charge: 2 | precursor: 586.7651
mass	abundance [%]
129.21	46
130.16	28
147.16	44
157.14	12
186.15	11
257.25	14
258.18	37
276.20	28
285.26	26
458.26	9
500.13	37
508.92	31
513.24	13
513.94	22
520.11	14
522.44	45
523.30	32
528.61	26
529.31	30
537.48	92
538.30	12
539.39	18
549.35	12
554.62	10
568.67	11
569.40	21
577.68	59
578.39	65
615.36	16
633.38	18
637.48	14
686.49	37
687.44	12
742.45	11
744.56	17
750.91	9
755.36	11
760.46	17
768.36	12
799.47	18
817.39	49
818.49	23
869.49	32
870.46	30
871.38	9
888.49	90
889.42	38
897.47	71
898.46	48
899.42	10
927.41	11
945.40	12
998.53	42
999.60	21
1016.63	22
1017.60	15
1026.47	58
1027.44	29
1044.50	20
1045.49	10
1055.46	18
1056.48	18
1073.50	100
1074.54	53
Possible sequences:
* VGQAMASTEEK, carrying a sodium ion in place of a proton (+21.982 Da) at an undetermined site	0.90
Protein: Dolichyl-diphosphooligosaccharide--protein glycosyltransferase subunit STT3A (STT3A, P46977)
Organism: Homo sapiens
Peak identities: 129.21 a2 or y1-H2O, 147.16 y1, 157.14 b2, 257.25 a3, 276.20 y2, 285.26 b3, 508.92 y9^2, 537.48 y10^2, 577.68 p-H2O^2, 615.36 y5, 686.49 y6, 687.44 y6 13C, 817.39 y7, 818.49 y7 13C, 888.49 y8, 889.42 y8 13C, 897.47 b9, 898.46 b9 13C, 1016.63 y9, 1017.60 y9 13C, 1026.47 b10, 1027.44 b10 13C, 1055.46 y10-H2O, 1056.48 y10-NH3, 1073.50 y10, 1074.54 y10 13C

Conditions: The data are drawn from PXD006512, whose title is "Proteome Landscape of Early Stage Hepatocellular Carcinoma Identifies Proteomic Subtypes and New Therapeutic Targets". The sample was prepared from Homo sapiens. Digest: trypsin. Instrument: Orbitrap Fusion (fragmentation by HCD). Fragment masses are of low resolution, good to about 0.5 m/z.